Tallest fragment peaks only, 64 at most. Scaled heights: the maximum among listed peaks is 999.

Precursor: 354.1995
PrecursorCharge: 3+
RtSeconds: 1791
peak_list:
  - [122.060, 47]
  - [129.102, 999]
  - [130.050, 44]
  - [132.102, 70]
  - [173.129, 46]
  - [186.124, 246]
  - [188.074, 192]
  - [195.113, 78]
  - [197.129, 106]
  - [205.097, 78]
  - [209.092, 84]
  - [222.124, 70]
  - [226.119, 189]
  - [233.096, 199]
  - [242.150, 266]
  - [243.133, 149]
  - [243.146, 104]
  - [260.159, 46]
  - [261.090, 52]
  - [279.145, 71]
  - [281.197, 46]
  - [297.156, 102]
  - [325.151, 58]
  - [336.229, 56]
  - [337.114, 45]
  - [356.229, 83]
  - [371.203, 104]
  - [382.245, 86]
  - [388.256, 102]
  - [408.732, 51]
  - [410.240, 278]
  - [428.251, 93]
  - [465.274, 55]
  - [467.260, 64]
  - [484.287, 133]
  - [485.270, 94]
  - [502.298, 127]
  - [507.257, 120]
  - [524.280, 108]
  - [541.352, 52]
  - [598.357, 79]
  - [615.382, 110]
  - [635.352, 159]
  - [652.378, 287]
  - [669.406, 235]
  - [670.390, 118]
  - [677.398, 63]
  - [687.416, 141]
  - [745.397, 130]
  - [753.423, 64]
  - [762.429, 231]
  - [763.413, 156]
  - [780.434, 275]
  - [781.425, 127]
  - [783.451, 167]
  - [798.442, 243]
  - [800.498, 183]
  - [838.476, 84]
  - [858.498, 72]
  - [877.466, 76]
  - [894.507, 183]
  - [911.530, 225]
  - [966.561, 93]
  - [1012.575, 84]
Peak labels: 132.102 y1; 233.096 a2; 242.150 y2-H2O; 243.133 y2-NH3; 260.159 y2; 261.090 b2; 388.256 y3; 465.274 y8^2; 484.287 y4-H2O; 485.270 y4-NH3; 502.298 y4; 598.357 y5-NH3; 615.382 y5; 800.498 y7; 911.530 y8-H2O
Candidate peptides: {"MEGKINKQL": "almost certain, 99%"}
Calculated mass: 1059.5747 Da; Precursor error: +1.9 ppm; Share of listed intensity explained: 22%; Bond coverage: 7 of 8; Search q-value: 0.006; Protein's organism: Homo sapiens; Observed mass: 1059.577 Da; Order taken from the database: G3-K4

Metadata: This sample is of Homo sapiens origin. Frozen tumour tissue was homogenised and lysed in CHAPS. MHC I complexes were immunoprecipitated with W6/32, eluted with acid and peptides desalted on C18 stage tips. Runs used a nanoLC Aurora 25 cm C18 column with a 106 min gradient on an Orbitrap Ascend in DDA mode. Recorded for this sample: material: primary tumor tissue (sigmoid colon); clinical group: colon adenocarcinoma; extract: HLA class I peptides (W6/32 immunoprecipitation). No enzymatic digestion preceded the measurement of these peptides. MS instrument: Orbitrap Ascend.